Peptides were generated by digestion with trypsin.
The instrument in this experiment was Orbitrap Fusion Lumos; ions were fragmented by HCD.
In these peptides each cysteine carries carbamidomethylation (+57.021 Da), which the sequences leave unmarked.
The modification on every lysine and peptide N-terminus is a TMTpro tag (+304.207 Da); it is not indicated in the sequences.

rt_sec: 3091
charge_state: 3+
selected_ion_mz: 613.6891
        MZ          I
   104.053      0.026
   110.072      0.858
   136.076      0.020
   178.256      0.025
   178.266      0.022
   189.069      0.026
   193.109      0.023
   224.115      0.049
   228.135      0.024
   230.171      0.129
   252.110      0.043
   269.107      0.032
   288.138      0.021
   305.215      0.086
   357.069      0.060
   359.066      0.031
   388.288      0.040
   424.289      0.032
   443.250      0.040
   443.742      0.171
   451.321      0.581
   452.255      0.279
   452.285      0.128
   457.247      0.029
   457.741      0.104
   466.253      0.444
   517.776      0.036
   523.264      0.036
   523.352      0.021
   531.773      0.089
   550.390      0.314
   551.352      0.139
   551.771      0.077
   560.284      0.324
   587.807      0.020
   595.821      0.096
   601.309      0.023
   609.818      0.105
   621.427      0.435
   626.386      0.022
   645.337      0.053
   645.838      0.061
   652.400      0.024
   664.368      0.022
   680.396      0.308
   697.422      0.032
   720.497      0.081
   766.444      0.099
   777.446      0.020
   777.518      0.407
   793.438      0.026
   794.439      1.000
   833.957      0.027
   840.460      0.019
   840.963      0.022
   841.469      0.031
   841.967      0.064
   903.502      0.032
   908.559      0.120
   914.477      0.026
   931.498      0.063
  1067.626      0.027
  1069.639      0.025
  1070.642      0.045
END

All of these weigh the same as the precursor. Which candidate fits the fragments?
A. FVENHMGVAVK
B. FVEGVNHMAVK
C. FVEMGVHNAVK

Result: A, FVENHMGVAVK.

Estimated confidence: 99%
Assignments: 104.053: immonium M, 110.072: immonium H, 189.069: int. MG, 224.115: int. NH-CO, 228.135: int. GVA, 252.110: int. NH, 269.107: int. HM, 288.138: int. MGV, 305.215: whole tag, 424.289: a1, 451.321: y1, 452.285: b1, 457.247: b5-H2O++, 457.741: b5-NH3++, 466.253: b5++, 523.264: b6-NH3++, 531.773: b6++, 550.390: y2, 551.352: b2, 551.771: b7-NH3++, 560.284: b7++, 601.309: b8-NH3++, 609.818: b8++, 621.427: y3, 645.337: b9++, 645.838: b9++ 13C, 652.400: a3, 680.396: b3, 720.497: y4, 766.444: a4, 777.518: y5, 794.439: b4, 903.502: a5, 908.559: y6, 914.477: b5-NH3, 931.498: b5